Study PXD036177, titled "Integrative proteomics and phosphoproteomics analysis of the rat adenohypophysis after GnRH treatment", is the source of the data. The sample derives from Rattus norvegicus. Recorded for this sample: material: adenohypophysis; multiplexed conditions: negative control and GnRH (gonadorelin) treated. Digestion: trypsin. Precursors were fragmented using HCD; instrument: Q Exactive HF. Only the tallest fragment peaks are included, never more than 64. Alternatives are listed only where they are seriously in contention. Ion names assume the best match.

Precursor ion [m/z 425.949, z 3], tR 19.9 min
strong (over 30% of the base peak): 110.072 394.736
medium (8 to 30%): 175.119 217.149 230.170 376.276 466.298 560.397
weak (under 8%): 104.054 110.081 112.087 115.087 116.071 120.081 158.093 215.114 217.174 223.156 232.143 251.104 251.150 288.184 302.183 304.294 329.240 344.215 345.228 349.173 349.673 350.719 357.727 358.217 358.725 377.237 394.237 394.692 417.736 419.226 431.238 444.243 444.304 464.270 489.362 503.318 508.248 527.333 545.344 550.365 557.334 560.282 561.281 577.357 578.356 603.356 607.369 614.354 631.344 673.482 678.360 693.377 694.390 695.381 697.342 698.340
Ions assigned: 376.276 [y(1)], 489.362 [y(2)], 560.397 [y(3)], 673.482 [y(4)], 329.240 [b(1)], 466.298 [b(2)], 603.356 [b(3)], 302.183 [b(3)++], 358.725 [b(4)++], 394.237 [b(5)++], 110.072 [H immonium], 230.170 [intact tag]
Hits:
1) (+229.16)-VHHLALK(+229.16) | very strong, 99%
Explained intensity: 34%; Source protein: Protein GPR107 (Gpr107, D3ZWZ9); Measured neutral mass: 1274.825 Da; Order taken from the database: none
Probable co-eluting peptide: (+229.16)-FSLHEQQR/3 at m/z 425.23, with 175.119 [y(1)], 431.238 [y(3)], 464.270 [b(2)], 560.282 [y(4)], 577.357 [b(3)], 697.342 [y(5)]